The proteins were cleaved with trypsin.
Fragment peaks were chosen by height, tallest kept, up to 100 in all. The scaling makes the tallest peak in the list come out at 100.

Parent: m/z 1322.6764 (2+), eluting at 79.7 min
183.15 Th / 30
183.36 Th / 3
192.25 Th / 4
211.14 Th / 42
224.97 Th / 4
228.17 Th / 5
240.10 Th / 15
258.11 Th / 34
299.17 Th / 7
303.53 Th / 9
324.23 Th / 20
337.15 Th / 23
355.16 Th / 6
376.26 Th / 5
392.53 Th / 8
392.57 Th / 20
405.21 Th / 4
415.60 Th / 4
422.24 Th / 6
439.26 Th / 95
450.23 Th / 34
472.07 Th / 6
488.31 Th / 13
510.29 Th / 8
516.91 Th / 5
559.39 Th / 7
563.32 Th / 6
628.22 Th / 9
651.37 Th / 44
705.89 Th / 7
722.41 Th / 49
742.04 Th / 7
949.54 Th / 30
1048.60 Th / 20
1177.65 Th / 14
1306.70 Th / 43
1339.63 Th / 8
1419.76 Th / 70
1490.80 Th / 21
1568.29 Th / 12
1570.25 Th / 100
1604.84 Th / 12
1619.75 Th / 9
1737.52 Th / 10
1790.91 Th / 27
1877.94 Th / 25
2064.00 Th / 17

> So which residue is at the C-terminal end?
Lysine [K].

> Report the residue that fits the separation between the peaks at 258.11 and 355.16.
A gap of 97.05 fits proline (P), residue mass 97.05.

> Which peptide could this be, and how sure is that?
  EQPLLDASDANAIEEVNLAYEIVK [99%]

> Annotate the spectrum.
int(PL) (211.14) | y2-H2O (228.17) | b2-H2O (240.10) | b2 (258.11) | int(NAI) (299.17) | int(PLL) (324.23) | b3-H2O (337.15) | b3 (355.16) | int(PLLD) (439.26) | b4-H2O (450.23) | y4 (488.31) | int(PLLDA) (510.29) | b5-H2O (563.32) | y5 (651.37) | y6 (722.41) | y8 (949.54) | y9 (1048.60) | y10 (1177.65) | y11 (1306.70) | y12 (1419.76) | y13 (1490.80) | y14 (1604.84) | y16 (1790.91) | y17 (1877.94) | y19 (2064.00)